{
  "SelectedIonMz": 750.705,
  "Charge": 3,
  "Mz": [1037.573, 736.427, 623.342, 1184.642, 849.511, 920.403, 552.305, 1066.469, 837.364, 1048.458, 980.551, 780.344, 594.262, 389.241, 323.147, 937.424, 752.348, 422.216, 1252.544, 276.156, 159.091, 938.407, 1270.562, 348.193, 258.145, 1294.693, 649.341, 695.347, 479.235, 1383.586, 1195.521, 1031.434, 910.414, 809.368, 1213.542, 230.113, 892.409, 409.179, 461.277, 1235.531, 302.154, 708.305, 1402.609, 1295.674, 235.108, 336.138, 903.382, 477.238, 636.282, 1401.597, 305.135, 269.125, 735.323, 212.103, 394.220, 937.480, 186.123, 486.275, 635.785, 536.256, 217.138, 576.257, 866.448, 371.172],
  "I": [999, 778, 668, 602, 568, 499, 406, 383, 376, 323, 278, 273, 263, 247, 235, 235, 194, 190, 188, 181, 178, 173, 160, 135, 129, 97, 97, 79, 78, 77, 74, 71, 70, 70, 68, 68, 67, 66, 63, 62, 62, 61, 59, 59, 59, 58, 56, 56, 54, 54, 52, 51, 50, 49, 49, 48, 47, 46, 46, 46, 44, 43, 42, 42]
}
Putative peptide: ANHVGDWGTQFGMLIAYLEK, 0.99
Modified residues: none
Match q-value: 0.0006
Protein match: Arginine--tRNA ligase (argS, A0ABD0BUD5)
Position in protein: 156-175
Organism: Enterobacter cloacae
Measured neutral mass: 2249.093 Da
Fragment ions: imm. W at 159.091; internal TQ-H2O at 212.103; internal TQ at 230.113; internal AY at 235.108; y2-H2O+ at 258.145; y2+ at 276.156; internal GML at 302.154; b3-H2O+ at 305.135; b3+ at 323.147; internal FGM at 336.138; internal IAY at 348.193; y3+ at 389.241; a4+ at 394.220; b4+ at 422.216; internal LIAY at 461.277; internal AYLE at 477.238; b5+ at 479.235; y4+ at 552.305; b6-H2O+ at 576.257; b6+ at 594.262; y5+ at 623.342; b12++ at 635.785; b12++ iso1 at 636.282; y6+ at 736.427; a7+ at 752.348; b7+ at 780.344; a8+ at 809.368; b8+ at 837.364; y7+ at 849.511; a9+ at 910.414; b9-H2O+ at 920.403; b9+ at 938.407; y8+ at 980.551; y9+ at 1037.573; b10-H2O+ at 1048.458; b10+ at 1066.469; y10+ at 1184.642; b11-H2O+ at 1195.521; b11+ at 1213.542; b12-H2O+ at 1252.544; b12+ at 1270.562; y11-H2O+ at 1294.693; y11-NH3+ at 1295.674; b13-H2O+ at 1383.586; b13+ at 1401.597; b13+ iso1 at 1402.609

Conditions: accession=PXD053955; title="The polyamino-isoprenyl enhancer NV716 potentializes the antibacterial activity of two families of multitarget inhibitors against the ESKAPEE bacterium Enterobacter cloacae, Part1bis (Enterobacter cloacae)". The sample was obtained from Enterobacter cloacae. The sample: strain: ATCC 23355; material: cell lysate; extract: streptavidin enrichment of click-labelled proteins. The proteins were cleaved with trypsin. The measurements were made on Q Exactive Plus. Multiply charged fragments may be listed at their singly charged m/z, since the data were charge-deconvoluted.